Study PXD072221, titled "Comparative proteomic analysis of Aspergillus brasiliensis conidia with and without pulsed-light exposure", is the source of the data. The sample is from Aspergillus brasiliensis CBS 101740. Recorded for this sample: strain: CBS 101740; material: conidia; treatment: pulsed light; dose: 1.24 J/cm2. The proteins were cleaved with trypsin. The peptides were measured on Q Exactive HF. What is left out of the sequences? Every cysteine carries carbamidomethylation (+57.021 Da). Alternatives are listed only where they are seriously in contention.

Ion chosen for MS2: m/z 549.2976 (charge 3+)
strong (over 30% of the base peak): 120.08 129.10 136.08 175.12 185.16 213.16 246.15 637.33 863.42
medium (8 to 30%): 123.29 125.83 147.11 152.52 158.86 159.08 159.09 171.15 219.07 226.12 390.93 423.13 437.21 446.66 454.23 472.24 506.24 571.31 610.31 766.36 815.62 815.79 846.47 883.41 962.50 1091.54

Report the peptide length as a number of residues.
Residue count: 14.

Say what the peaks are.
{"120.08": "F immonium", "175.12": "y1", "185.16": "a2", "213.16": "b2", "437.21": "y3", "472.24": "VDKE internal", "610.31": "y10++", "637.33": "y5", "766.36": "y6", "863.42": "y7", "962.50": "y8", "1091.54": "y9"}

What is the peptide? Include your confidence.
#1 LVVDKEVPETVFDR (secure, 99%)

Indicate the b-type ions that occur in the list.
b2.

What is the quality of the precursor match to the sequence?
Expected m/z 549.2980; deviation -0.8 ppm.

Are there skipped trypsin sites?
1, namely after K5.

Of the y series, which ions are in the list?
y1, y3, y5, y6, y7, y8, y9 and y10.